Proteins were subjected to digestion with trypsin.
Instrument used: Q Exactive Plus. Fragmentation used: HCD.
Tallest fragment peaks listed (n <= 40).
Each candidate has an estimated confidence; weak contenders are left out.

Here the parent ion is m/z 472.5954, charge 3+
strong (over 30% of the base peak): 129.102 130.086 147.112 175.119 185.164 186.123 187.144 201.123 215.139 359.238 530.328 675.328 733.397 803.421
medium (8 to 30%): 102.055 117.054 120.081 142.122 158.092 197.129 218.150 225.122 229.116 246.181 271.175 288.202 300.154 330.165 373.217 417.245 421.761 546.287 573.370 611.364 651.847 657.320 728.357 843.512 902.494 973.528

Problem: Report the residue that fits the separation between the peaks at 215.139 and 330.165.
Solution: Delta = 115.026; match: aspartate (D) (residue mass 115.027).

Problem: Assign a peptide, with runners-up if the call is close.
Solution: LTDIAVKEGDQVK (0.99)

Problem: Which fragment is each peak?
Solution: immonium E 102.055, y1-H2O 129.102, y1-NH3 130.086, y1 147.112, a2 187.144, b2-H2O 197.129, b2 215.139, y2 246.181, DIA internal 300.154, b3 330.165, y5 546.287, y12^2+ 651.847, y6-H2O 657.320, y6 675.328, y7 803.421, y8 902.494, y9 973.528